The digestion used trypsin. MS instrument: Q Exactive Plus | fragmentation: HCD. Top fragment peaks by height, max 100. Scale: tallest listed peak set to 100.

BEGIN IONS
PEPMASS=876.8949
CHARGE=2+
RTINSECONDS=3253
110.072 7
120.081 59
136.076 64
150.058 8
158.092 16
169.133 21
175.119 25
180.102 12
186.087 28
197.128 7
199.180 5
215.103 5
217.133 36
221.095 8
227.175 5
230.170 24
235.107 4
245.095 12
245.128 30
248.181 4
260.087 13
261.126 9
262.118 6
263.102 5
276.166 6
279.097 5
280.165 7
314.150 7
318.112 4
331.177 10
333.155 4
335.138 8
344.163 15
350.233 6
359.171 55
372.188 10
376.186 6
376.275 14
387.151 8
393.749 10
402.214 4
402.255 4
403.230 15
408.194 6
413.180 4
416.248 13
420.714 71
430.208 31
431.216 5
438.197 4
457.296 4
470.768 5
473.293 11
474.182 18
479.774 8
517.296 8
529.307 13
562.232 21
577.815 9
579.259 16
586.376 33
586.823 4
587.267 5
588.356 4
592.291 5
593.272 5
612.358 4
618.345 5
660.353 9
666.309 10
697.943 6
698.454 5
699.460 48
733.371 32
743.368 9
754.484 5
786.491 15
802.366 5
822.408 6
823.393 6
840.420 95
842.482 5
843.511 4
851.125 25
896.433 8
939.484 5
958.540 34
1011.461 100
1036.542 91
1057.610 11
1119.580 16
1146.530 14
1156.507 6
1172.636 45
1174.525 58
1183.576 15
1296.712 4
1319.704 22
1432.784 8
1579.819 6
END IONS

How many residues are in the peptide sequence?
12 residues in total.

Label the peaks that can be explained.
- imm F, 120.081
- imm Y, 136.076
- y1, 150.058
- y2, 221.095
- tag ion, 230.170
- y3-NH3, 318.112
- internal FNA, 333.155
- y3, 335.138
- internal PFN, 359.171
- internal YPF, 408.194
- b1, 416.248
- internal PFNA, 430.208
- b2, 517.296
- y5-NH3, 562.232
- y5, 579.259
- b3, 618.345
- b4, 733.371
- b5, 896.433
- b6, 1011.461
- a7, 1146.530
- b7-H2O, 1156.507
- b7, 1174.525

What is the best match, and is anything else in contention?
(tmt)-WTTDYDYPFNAM - 99%

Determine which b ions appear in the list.
b1, b2, b3, b4, b5, b6 and b7.

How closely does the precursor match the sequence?
The expected m/z is 876.8925, making the error +2.8 ppm.

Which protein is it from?
Uncharacterized protein (DQK91_00635, A0A6P1ZPJ1), residues 325 to 336 (other genes whose proteins hold it: 1).